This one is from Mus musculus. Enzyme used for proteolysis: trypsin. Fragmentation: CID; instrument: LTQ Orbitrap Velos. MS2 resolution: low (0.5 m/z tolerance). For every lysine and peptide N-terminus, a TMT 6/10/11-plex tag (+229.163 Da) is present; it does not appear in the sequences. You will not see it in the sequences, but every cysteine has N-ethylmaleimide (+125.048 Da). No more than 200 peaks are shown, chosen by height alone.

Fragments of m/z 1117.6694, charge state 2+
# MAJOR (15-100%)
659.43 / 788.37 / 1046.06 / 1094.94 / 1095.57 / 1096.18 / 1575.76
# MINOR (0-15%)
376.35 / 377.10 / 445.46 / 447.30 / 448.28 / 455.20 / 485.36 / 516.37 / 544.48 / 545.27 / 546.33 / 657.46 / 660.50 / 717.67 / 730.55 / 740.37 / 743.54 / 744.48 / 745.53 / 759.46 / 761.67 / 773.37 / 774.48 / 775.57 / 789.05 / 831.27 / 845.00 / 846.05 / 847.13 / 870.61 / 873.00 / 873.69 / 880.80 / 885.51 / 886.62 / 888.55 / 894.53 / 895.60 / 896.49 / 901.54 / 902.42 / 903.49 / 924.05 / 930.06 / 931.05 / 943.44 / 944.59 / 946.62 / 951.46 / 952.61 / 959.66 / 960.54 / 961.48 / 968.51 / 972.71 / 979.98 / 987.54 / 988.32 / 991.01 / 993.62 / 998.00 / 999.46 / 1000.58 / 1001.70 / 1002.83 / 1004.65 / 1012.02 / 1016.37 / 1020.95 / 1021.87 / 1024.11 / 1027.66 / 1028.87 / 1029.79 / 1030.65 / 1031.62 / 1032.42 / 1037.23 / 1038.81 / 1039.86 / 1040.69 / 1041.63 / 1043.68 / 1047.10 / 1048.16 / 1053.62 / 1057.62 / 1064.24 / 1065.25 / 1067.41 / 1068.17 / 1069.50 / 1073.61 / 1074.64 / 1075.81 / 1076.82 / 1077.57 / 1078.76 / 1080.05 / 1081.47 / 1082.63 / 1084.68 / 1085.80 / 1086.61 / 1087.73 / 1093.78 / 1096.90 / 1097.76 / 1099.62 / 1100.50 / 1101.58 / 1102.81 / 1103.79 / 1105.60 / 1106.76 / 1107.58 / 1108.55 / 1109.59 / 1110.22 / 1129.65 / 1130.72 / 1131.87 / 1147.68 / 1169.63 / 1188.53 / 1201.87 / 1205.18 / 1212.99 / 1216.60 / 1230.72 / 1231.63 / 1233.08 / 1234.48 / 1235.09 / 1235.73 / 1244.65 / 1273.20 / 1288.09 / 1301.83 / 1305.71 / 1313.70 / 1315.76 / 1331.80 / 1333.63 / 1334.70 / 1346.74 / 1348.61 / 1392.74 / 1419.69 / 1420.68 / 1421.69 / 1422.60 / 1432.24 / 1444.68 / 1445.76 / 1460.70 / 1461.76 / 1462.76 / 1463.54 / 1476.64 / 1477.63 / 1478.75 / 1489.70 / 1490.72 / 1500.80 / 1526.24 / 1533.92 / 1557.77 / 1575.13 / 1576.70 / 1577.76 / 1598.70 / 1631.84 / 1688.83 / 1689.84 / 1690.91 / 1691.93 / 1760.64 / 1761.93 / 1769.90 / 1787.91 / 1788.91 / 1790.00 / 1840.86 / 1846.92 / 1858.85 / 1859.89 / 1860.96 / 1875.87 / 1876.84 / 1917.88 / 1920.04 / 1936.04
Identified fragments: 447.30 y(2), 448.28 y(2) isotope, 546.33 y(3), 659.43 y(4), 660.50 y(4) isotope, 774.48 y(5), 775.57 y(5) isotope, 788.37 b(11)++, 846.05 y(11)++, 901.54 b(5), 902.42 b(5) isotope, 903.49 y(6), 924.05 y(13)++, 959.66 y(14)++, 1000.58 b(6), 1001.70 b(6) isotope, 1004.65 y(7), 1105.60 y(8), 1106.76 y(8) isotope, 1108.55 precursor-H2O++, 1129.65 b(7), 1130.72 b(7) isotope, 1216.60 y(9)-H2O, 1230.72 b(8), 1231.63 b(8) isotope, 1313.70 b(9)-H2O, 1333.63 y(10), 1334.70 y(10) isotope, 1460.70 b(10), 1461.76 b(10) isotope, 1575.76 b(11), 1576.70 b(11) isotope, 1688.83 b(12), 1689.84 b(12) isotope, 1690.91 y(11), 1691.93 y(11) isotope, 1787.91 b(13), 1788.91 b(13) isotope, 1790.00 y(12), 1846.92 y(13), 1858.85 b(14), 1859.89 b(14) isotope
Likeliest peptide: SAGVKVETTEDLVAK, 0.99
Modifications: only the fixed ones; Formula: C90[13C]12H175N20[15N]3O31; Calculated monoisotopic mass: 2233.3138 Da; Precursor error: +4.7 ppm; Share of listed intensity explained: 34%; Protein: Electron transfer flavoprotein subunit beta (Etfb, Q9DCW4); Organism: Mus musculus; Observed mass: 2233.324 Da